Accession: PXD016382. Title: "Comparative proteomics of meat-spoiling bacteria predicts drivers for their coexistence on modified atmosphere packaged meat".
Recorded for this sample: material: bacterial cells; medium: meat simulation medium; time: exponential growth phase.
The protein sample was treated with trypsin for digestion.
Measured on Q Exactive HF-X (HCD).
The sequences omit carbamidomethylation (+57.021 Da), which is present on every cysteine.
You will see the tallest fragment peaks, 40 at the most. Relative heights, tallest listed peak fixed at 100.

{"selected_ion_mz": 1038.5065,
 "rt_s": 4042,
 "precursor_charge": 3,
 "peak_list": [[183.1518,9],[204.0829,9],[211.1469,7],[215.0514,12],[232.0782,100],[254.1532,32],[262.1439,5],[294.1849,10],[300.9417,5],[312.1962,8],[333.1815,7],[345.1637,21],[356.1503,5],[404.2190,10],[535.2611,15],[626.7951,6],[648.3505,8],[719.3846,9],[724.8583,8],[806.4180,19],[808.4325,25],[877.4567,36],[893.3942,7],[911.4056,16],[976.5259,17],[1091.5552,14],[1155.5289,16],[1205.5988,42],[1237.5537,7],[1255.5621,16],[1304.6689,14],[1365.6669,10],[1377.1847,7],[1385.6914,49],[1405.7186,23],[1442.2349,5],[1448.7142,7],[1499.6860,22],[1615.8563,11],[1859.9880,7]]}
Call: unknown